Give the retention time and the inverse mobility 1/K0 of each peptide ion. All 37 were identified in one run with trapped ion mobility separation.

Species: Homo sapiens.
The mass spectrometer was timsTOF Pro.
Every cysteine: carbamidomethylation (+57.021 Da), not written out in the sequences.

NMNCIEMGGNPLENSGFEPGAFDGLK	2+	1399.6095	86.4	1.349
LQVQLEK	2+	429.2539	33.4	0.793
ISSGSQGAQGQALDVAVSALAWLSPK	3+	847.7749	105.5	1.091
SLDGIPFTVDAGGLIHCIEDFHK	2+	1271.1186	95.8	1.337
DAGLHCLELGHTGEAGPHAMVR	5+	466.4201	44.2	0.837
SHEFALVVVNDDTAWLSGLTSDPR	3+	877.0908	94.1	0.998
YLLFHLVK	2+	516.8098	59.2	0.892
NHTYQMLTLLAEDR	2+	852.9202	63.0	1.124
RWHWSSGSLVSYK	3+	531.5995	43.9	0.820
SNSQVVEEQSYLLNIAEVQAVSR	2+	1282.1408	83.1	1.335
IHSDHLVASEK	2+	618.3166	13.5	0.970
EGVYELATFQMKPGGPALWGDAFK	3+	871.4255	90.6	0.998
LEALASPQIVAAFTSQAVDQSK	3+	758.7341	88.8	1.052
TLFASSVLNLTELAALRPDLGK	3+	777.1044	101.8	1.057
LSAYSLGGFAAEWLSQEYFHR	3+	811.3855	102.2	1.013
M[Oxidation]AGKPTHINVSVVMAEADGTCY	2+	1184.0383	58.9	1.281
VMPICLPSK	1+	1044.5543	51.7	1.180
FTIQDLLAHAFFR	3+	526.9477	104.4	0.853
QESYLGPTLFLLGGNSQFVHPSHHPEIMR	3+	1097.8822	77.3	1.192
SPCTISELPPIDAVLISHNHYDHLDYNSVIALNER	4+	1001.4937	86.6	1.117
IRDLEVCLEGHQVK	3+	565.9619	40.5	0.870
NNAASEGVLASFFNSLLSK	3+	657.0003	106.2	0.941
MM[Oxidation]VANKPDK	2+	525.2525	8.1	0.860
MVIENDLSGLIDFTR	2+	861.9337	92.7	1.105
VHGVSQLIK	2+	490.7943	27.0	0.871
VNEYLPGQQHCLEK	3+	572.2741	34.3	0.844
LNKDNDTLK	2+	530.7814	5.3	0.853
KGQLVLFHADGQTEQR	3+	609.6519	34.1	0.874
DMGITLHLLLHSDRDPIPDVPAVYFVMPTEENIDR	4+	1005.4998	103.2	1.029
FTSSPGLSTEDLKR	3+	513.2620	38.5	0.855
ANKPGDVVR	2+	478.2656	6.9	0.817
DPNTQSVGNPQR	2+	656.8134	21.0	0.920
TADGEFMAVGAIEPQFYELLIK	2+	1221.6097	105.6	1.319
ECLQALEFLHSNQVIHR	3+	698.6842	61.9	0.941
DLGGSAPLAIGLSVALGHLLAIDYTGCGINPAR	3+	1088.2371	113.3	1.119
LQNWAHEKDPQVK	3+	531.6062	24.4	0.829
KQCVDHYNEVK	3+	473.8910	10.1	0.797